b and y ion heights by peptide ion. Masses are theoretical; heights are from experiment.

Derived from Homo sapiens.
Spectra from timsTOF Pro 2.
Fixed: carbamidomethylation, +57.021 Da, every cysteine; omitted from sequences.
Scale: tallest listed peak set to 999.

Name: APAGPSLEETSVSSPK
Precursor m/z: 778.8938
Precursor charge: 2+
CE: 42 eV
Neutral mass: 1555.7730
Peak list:
picco 1485.743 int. 424 y15
picco 1388.690 int. 176 y14
picco 1317.653 int. 327 y13
picco 1260.632 int. 65 y12
picco 1163.579 int. 235 y11
picco 1076.547 int. 483 y10
picco 1040.490 int. 307 b11
picco 963.463 int. 496 y9
picco 953.457 int. 999 b10
picco 852.410 int. 627 b9
picco 834.420 int. 333 y8
picco 705.378 int. 561 y7
picco 604.330 int. 588 y6
picco 594.325 int. 542 b7
picco 481.241 int. 307 b6
picco 418.230 int. 640 y4
picco 394.208 int. 542 b5
picco 331.198 int. 790 y3
END

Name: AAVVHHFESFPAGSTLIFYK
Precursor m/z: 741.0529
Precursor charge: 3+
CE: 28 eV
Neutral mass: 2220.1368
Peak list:
picco 1459.747 int. 226 y13
picco 1243.672 int. 275 y11
picco 1125.548 int. 524 b10
picco 1096.604 int. 369 y10
picco 1040.039 int. 310 y18++
picco 1038.023 int. 336 b19++
picco 999.551 int. 310 y9
picco 990.504 int. 371 y17++
picco 978.479 int. 407 b9
picco 940.970 int. 417 y16++
picco 928.514 int. 102 y8
picco 891.447 int. 208 b8
picco 882.957 int. 165 b17++
picco 872.441 int. 264 y15++
picco 871.492 int. 107 y7
picco 826.415 int. 338 b16++
picco 784.460 int. 244 y6
picco 762.405 int. 163 b7
picco 683.413 int. 208 y5
picco 675.833 int. 196 b13++
picco 647.322 int. 717 b12++
picco 622.340 int. 633 y11++
picco 615.336 int. 308 b6
picco 611.804 int. 361 b11++
picco 570.329 int. 325 y4
picco 563.277 int. 869 b10++
picco 548.805 int. 999 y10++
picco 489.743 int. 537 b9++
picco 457.245 int. 376 y3
picco 341.218 int. 252 b4
picco 310.176 int. 262 y2
END

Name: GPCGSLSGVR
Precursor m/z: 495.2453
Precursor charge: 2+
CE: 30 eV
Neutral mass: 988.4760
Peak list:
picco 835.409 int. 620 y8
picco 675.378 int. 999 y7
picco 618.357 int. 612 y6
picco 531.325 int. 784 y5
picco 372.134 int. 672 b4
picco 315.112 int. 525 b3
END

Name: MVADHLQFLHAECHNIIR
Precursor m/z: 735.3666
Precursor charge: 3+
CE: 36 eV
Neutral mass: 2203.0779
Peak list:
picco 1409.711 int. 251 y11
picco 1262.642 int. 209 y10
picco 1149.558 int. 86 y9
picco 1055.534 int. 130 b9
picco 1037.026 int. 196 y17++
picco 1015.490 int. 172 b17++
picco 1012.499 int. 460 y8
picco 987.492 int. 999 y16++
picco 958.948 int. 213 b16++
picco 951.973 int. 371 y15++
picco 942.450 int. 869 b8
picco 941.462 int. 247 y7
picco 902.406 int. 467 b15++
picco 894.460 int. 391 y14++
picco 825.930 int. 446 y13++
picco 812.420 int. 251 y6
picco 795.382 int. 244 b7
picco 769.388 int. 258 y12++
picco 705.359 int. 559 y11++
picco 696.840 int. 666 b12++
picco 667.323 int. 566 b6
picco 652.389 int. 405 y5
picco 632.319 int. 690 b11++
picco 631.825 int. 601 y10++
picco 596.800 int. 460 b10++
picco 575.283 int. 360 y9++
picco 554.239 int. 591 b5
picco 515.330 int. 367 y4
picco 506.753 int. 354 y8++
picco 417.180 int. 233 b4
picco 398.195 int. 336 b7++
picco 231.116 int. 378 b2
END

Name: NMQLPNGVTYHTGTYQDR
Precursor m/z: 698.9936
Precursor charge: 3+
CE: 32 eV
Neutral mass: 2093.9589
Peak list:
picco 1241.555 int. 434 y10
picco 977.444 int. 532 y8
picco 840.385 int. 690 y7
picco 839.388 int. 820 b15++
picco 757.856 int. 402 b14++
picco 739.337 int. 315 y6
picco 699.326 int. 527 y12++
picco 682.315 int. 907 y5
picco 621.281 int. 679 y10++
picco 581.268 int. 364 y4
picco 489.225 int. 668 y8++
picco 487.233 int. 440 b4
picco 418.204 int. 668 y3
picco 374.149 int. 722 b3
picco 246.091 int. 999 b2
END

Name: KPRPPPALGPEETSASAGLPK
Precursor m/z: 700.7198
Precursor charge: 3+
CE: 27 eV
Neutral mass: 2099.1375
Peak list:
picco 928.997 int. 786 b19++
picco 914.557 int. 497 b9
picco 857.536 int. 396 b8
picco 831.457 int. 686 y9
picco 764.910 int. 952 b15++
picco 744.452 int. 875 b7
picco 730.409 int. 810 y8
picco 729.391 int. 431 b14++
picco 622.312 int. 999 y13++
picco 593.801 int. 810 y12++
picco 572.340 int. 887 y6
picco 485.308 int. 502 y5
END

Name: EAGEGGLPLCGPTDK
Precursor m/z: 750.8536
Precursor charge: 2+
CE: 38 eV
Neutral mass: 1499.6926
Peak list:
picco 1243.599 int. 778 y12
picco 1114.556 int. 354 y11
picco 1057.535 int. 875 y10
picco 887.429 int. 999 y8
picco 790.376 int. 592 y7
picco 517.262 int. 637 y5
picco 501.194 int. 504 b6
END

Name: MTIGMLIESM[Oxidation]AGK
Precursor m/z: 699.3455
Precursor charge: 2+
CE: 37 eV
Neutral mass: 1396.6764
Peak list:
picco 1266.643 int. 241 y12
picco 889.452 int. 454 b8
picco 864.450 int. 536 y8
picco 751.365 int. 478 y7
picco 647.326 int. 459 b6
picco 638.281 int. 999 y6
picco 509.239 int. 357 y5
END

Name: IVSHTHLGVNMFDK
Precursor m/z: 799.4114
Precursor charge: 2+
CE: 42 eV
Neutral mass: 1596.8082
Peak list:
picco 1385.663 int. 417 y12
picco 1336.683 int. 381 b12
picco 1189.615 int. 424 b11
picco 1161.572 int. 625 y10
picco 1060.524 int. 338 y9
picco 1058.574 int. 187 b10
picco 923.466 int. 518 y8
picco 810.381 int. 841 y7
picco 788.441 int. 676 b7
picco 675.357 int. 481 b6
picco 540.249 int. 446 y4
picco 538.298 int. 877 b5
picco 437.251 int. 999 b4
picco 409.208 int. 963 y3
END

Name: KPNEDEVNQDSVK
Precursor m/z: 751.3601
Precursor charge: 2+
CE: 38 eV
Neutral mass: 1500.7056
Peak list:
picco 1276.565 int. 432 y11
picco 1169.507 int. 545 b10
picco 1033.480 int. 631 y9
picco 713.310 int. 631 b6
picco 690.342 int. 602 y6
picco 584.267 int. 631 b5
picco 469.241 int. 999 b4
picco 448.240 int. 800 y4
END

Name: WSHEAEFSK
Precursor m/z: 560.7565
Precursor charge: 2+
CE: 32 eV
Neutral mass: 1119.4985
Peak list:
picco 934.427 int. 435 y8
picco 847.394 int. 490 y7
picco 740.300 int. 999 b6
picco 710.336 int. 576 y6
picco 581.293 int. 55 y5
picco 540.220 int. 423 b4
picco 510.256 int. 693 y4
picco 411.178 int. 472 b3
END